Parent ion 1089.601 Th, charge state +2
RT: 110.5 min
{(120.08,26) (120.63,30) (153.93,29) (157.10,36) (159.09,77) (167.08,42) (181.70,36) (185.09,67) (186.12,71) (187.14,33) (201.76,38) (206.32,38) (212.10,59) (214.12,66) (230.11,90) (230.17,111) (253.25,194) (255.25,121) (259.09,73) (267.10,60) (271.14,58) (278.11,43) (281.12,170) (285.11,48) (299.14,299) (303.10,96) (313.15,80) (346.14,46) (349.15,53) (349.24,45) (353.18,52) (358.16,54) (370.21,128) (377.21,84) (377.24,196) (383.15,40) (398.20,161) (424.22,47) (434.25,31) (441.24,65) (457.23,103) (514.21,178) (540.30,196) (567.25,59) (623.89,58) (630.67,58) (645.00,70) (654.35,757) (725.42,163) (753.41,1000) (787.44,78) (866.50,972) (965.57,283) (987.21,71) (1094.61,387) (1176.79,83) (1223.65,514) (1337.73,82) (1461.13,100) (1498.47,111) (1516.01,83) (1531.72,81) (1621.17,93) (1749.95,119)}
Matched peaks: 120.08 -> immonium F; 157.10 -> internal PS-CO; 167.08 -> internal PS-H2O; 185.09 -> internal PS; 186.12 -> internal NV-CO; 214.12 -> internal NV; 230.17 -> intact tag; 259.09 -> internal EE; 278.11 -> internal YN; 281.12 -> internal PSN-H2O; 299.14 -> internal PSN; 349.24 -> a1; 358.16 -> internal VEE; 377.24 -> b1; 398.20 -> internal PSNV; 540.30 -> b2; 654.35 -> b3; 725.42 -> a4; 753.41 -> b4; 866.50 -> b5; 965.57 -> b6; 1094.61 -> b7; 1223.65 -> b8
ID: (+229.16)-FYNVLVEELPSNVAELL 99%
Modifications: a TMT 6/10/11-plex tag on the N-terminus | Monoisotopic mass: 2177.1823 Da | Share of listed intensity explained: 65% | Cleavages seen: 8 of 16 | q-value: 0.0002

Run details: Organism: Lathyrus oleraceus subsp. oleraceus. Sample details: material: seed protein isolate. Digest: trypsin. Instrument = Q Exactive.